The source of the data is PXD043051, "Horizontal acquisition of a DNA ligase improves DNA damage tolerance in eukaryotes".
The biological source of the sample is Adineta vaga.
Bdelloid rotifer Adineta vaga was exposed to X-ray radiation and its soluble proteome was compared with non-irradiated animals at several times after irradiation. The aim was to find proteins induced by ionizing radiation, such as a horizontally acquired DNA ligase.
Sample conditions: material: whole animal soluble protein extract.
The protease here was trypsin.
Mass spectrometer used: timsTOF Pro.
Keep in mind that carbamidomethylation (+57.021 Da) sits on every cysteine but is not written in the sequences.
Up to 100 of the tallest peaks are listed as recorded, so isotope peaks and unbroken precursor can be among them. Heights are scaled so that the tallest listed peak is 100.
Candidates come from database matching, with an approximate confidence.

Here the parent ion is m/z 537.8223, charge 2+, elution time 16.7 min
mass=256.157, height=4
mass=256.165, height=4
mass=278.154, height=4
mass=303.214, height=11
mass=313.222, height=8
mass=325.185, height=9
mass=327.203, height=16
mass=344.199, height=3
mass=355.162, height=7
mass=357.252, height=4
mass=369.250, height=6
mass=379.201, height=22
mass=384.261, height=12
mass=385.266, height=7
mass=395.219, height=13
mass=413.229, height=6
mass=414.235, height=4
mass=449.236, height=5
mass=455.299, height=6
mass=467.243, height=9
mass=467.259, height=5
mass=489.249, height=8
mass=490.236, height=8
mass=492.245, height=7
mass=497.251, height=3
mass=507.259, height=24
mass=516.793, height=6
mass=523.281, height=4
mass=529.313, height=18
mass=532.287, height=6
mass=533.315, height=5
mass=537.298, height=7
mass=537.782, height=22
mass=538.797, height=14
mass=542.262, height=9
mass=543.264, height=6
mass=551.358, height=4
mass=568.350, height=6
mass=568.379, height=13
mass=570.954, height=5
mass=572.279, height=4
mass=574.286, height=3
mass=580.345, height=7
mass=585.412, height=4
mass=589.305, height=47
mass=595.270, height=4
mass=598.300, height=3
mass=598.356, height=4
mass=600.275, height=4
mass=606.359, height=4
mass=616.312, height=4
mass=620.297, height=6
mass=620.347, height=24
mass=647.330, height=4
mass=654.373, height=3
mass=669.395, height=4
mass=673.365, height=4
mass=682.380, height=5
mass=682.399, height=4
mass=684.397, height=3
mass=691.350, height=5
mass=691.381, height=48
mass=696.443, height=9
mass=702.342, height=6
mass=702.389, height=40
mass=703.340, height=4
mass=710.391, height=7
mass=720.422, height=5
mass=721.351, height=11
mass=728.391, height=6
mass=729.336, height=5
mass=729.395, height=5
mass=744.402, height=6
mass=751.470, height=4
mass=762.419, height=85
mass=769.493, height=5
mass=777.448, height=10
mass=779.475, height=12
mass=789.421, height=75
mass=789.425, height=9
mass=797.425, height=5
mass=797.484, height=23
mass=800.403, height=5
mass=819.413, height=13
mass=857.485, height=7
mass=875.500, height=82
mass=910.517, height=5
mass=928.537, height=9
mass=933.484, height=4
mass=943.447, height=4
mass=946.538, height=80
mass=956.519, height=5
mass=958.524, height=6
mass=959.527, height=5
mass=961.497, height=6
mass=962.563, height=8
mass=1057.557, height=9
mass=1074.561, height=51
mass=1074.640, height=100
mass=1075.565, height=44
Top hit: KALAAIQTMK [0.99]
Molecular formula: C47H87N13O13S | Calculated mass: 1073.6267 Da | Error: +3.1 ppm | Share of listed intensity explained: 50% | Bonds covered: 9 of 9 | Neutral mass: 1073.630 Da
Labelled peaks: 256.165 (ALA internal), 278.154 (y2), 313.222 (b3), 327.203 (ALAA internal), 369.250 (LAAI internal), 379.201 (y3), 384.261 (b4), 414.235 (AIQT internal), 455.299 (b5), 489.249 (y4-H2O), 490.236 (y4-NH3), 507.259 (y4), 529.313 (prec-NH3++), 551.358 (b6-NH3), 568.379 (b6), 620.347 (y5), 673.365 (y6-H2O), 691.381 (y6), 696.443 (b7), 744.402 (y7-H2O), 762.419 (y7), 769.493 (a8), 779.475 (b8-H2O), 797.484 (b8), 857.485 (y8-H2O), 875.500 (y8), 910.517 (b9-H2O), 928.537 (b9), 946.538 (y9), 1074.640 (prec)